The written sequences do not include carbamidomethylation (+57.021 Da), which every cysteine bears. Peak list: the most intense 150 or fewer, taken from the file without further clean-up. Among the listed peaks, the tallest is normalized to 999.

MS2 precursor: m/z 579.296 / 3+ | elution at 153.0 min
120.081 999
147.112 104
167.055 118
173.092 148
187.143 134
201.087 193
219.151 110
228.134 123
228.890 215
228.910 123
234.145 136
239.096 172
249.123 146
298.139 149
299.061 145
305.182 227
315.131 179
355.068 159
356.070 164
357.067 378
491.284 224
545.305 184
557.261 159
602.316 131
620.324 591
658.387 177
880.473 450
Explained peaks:
147.112	y(1)
234.145	y(2)
305.182	y(3)
491.284	y(5)
620.324	y(6)
880.473	y(8)
201.087	b(2)
557.261	b(5)
602.316	y(6)-H2O
173.092	a(2)
228.134	internal IN
315.131	internal NEA
120.081	Imm-F
Candidate: AEINEAVEFIESVASK
P(correct): 0.99
Cleavages seen: 8 of 15
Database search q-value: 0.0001
Organism: Caenorhabditis elegans
Stretches of unproven order: A1-E2, I3-E5, A6-E8, F9-I10, S12-V13

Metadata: Sample species: Caenorhabditis elegans. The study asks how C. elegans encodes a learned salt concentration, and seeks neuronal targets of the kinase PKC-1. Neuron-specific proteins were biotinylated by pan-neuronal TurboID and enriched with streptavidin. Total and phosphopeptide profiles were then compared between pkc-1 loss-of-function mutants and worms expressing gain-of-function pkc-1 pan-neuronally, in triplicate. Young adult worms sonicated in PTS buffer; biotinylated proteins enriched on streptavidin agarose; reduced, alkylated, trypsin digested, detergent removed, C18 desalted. Sample conditions: material: whole animals, neuronal proteins labelled by TurboID; genotype: pkc-1(nj3) loss of function; pan-neuronal TurboID; time: young adult; extract: streptavidin-enriched proteins, total peptides. Cleavage enzyme: trypsin. How were the spectra acquired? On Q Exactive HF, using HCD.